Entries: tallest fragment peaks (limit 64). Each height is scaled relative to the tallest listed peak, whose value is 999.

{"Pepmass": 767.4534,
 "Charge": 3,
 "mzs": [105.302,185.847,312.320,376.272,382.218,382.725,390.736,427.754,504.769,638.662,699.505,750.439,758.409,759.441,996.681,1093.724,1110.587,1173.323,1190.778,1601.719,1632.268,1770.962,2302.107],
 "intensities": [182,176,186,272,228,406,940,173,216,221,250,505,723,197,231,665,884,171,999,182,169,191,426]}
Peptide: [TMT6plex]-MASPAAPSPAPPPISPIIK[TMT6plex] 90%
Modifications: a TMT 6/10/11-plex tag on the N-terminus and a TMT 6/10/11-plex tag on K19; Molecular formula: C101[13C]8H180N22[15N]2O27S; Theoretical neutral mass: 2299.3380 Da; Precursor mass error: +0.2 ppm; Bond coverage: 6 of 18; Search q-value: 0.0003; Species: Mus musculus
Labelled peaks:
1190.778  y9
1110.587  b10
758.409  b6
1093.724  y8
376.272  y1
699.505  y4
996.681  y7

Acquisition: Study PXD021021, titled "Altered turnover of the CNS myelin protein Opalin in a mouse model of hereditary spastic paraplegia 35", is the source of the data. The sample analysed here came from Mus musculus. Recorded for this sample: material: brain myelin; mixed conditions: wild type and FA2H knockout at 6, 13 and 17 months. The proteins had been digested by trypsin. Mass spectrometer: LTQ Orbitrap Velos. Multiply charged fragments may be listed at their singly charged m/z, since the data were charge-deconvoluted.